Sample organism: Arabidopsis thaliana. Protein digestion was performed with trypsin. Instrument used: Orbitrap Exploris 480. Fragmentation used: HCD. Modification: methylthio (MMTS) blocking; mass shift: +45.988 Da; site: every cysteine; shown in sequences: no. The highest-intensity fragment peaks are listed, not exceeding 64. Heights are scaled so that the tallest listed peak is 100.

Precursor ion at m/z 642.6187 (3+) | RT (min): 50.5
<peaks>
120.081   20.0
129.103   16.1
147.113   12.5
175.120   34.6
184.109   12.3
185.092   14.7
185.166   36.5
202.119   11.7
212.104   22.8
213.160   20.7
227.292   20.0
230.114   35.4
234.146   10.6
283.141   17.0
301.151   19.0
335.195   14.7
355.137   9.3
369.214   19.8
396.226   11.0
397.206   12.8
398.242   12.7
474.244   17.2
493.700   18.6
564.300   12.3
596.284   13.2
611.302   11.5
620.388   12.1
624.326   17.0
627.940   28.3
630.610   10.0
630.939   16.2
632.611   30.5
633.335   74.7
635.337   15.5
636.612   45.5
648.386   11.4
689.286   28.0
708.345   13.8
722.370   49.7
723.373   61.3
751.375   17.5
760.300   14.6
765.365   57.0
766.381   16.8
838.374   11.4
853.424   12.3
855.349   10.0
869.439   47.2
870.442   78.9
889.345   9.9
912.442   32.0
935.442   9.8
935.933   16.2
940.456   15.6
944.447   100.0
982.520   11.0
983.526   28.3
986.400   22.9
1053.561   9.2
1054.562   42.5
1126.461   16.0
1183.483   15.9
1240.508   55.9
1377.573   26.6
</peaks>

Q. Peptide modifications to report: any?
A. None.

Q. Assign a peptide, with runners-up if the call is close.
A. RFYELGSSPECHQGNR
Confidence: almost certain, 99%

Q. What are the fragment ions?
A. {"precursor-H2O+++": 636.612, "y1+": 175.120, "y8+": 986.400, "F immonium": 120.081, "y8++": 493.700, "y4+": 474.244, "b8+": 940.456, "y6+": 760.300, "b4+": 596.284, "b7+": 853.424, "y5+": 611.302, "y7+": 889.345}

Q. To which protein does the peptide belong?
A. Ribosomal RNA processing protein 1 homolog (AXX17_At5g20560, A0A178U9N3), residues 264 to 279; number of other genes with the same peptide: 4.

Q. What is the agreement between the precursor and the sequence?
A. Referenced to the computed m/z of 642.6176, the error is +1.8 ppm.

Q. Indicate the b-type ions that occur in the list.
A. b4, b7 and b8.

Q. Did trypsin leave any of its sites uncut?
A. Number missed: 1, directly after R1.